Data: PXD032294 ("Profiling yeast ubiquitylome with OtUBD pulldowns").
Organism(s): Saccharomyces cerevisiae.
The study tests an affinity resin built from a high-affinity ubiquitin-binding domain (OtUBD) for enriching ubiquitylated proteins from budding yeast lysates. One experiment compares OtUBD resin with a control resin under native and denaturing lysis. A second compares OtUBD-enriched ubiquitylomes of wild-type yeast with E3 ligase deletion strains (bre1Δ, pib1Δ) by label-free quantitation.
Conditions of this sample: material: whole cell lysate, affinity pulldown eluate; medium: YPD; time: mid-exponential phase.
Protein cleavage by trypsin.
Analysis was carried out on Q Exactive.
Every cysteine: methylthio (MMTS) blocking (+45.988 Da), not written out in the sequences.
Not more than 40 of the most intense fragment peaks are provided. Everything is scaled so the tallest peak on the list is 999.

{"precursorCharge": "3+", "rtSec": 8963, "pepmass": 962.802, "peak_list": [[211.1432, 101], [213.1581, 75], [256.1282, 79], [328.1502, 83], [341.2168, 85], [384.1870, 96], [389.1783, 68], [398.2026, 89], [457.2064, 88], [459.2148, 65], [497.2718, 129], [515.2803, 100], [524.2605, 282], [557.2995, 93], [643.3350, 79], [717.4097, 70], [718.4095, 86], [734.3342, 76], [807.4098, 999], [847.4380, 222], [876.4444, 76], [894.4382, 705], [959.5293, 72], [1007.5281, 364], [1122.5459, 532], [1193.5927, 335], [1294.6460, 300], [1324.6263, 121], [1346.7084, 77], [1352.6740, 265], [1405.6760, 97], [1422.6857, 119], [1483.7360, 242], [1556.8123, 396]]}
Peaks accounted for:
* 398.20 = b4-H2O
* 497.27 = b5-H2O
* 515.28 = b5
* 524.26 = y3
* 643.34 = b6
* 807.41 = y6
* 876.44 = y7-H2O
* 894.44 = y7
* 1007.53 = y8
* 1122.55 = y9
* 1193.59 = y10
* 1294.65 = y11
* 1405.68 = y12-NH3
* 1422.69 = y12
Hits:
#1 ISNTVQFM[+15.9949]DPTTLQTADLSPSVYWR	probable, 90%
PTMs: oxidation on M8
Backbone bonds with an ion: 10 of 24
Organism: Saccharomyces cerevisiae
Observed mass: 2885.384 Da
Order not fixed by the main ion series: I1-V5, F7-L13, P20-V22, Y23-R25